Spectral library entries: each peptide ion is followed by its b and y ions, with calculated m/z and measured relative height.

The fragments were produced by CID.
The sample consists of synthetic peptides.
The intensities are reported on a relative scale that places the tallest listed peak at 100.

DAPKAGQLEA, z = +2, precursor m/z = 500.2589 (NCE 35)
peak 187.071 7 (b(2))
peak 219.098 3 (y(2))
peak 242.132 2 (b(5)++)
peak 284.124 1 (b(3))
peak 332.182 7 (y(3))
peak 334.672 1 (b(7)++)
peak 391.214 5 (b(8)++)
peak 407.227 100 (y(8)++)
peak 412.219 4 (b(4))
peak 442.745 11 (y(9)++)
peak 455.735 73 (b(9)++)
peak 460.240 10 (y(4))
peak 483.256 24 (b(5))
peak 517.262 1 (y(5))
peak 540.278 3 (b(6))
peak 588.299 4 (y(6))
peak 668.336 8 (b(7))
peak 716.394 1 (y(7))
peak 781.420 11 (b(8))
peak 813.446 11 (y(8))
peak 884.484 1 (y(9))
peak 910.463 1 (b(9))

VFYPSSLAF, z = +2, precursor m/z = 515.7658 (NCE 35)
peak 166.086 21 (y(1))
peak 237.123 9 (y(2))
peak 247.144 2 (b(2))
peak 350.207 38 (y(3))
peak 410.207 14 (b(3))
peak 437.239 4 (y(4))
peak 507.260 100 (b(4))
peak 524.271 3 (y(5))
peak 594.292 3 (b(5))
peak 621.324 3 (y(6))
peak 681.324 2 (b(6))
peak 784.388 1 (y(7))
peak 794.408 4 (b(7))
peak 865.445 24 (b(8))
peak 931.456 1 (y(8))

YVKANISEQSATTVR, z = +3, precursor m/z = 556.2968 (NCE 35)
peak 175.119 4 (y(1))
peak 188.121 1 (y(3)++)
peak 196.121 1 (b(3)++)
peak 238.645 1 (y(4)++)
peak 263.139 13 (b(2))
peak 274.164 10 (y(5)++)
peak 274.187 10 (y(2))
peak 288.661 1 (b(5)++)
peak 317.680 2 (y(6)++)
peak 345.203 7 (b(6)++)
peak 375.235 31 (y(3))
peak 381.709 15 (y(7)++)
peak 388.719 25 (b(7)++)
peak 391.234 4 (b(3))
peak 446.230 9 (y(8)++)
peak 453.240 33 (b(8)++)
peak 462.271 12 (b(4))
peak 476.283 82 (y(4))
peak 489.746 10 (y(9)++)
peak 517.269 79 (b(9)++)
peak 546.288 7 (y(10)++)
peak 547.320 100 (y(5))
peak 576.314 6 (b(5))
peak 596.304 41 (b(11)++)
peak 603.310 2 (y(11)++)
peak 634.352 67 (y(6))
peak 638.828 10 (y(12)++)
peak 646.828 27 (b(12)++)
peak 689.398 30 (b(6))
peak 697.352 16 (b(13)++)
peak 702.876 34 (y(13)++)
peak 746.886 9 (b(14)++)
peak 752.410 4 (y(14)++)
peak 762.410 32 (y(7))
peak 776.430 22 (b(7))
peak 891.453 9 (y(8))
peak 905.473 24 (b(8))
peak 978.485 2 (y(9))
peak 1033.531 3 (b(9))
peak 1120.563 1 (b(10))
peak 1191.600 1 (b(11))
peak 1292.648 1 (b(12))

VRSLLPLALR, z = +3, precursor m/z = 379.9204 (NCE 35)
peak 128.592 1 (b(2)++)
peak 172.108 1 (b(3)++)
peak 175.119 1 (y(1))
peak 180.124 1 (y(3)++)
peak 228.650 1 (b(4)++)
peak 256.177 1 (b(2))
peak 285.192 100 (y(5)++)
peak 288.203 2 (y(2))
peak 333.719 12 (b(6)++)
peak 341.734 1 (y(6)++)
peak 343.209 1 (b(3))
peak 359.240 8 (y(3))
peak 390.261 3 (b(7)++)
peak 398.276 1 (y(7)++)
peak 425.779 4 (b(8)++)
peak 441.792 1 (y(8)++)
peak 456.293 5 (b(4))
peak 472.324 4 (y(4))
peak 482.321 1 (b(9)++)
peak 519.843 1 (y(9)++)
peak 569.377 49 (y(5))
peak 666.430 1 (b(6))
peak 682.461 1 (y(6))
peak 779.514 1 (b(7))
peak 850.551 1 (b(8))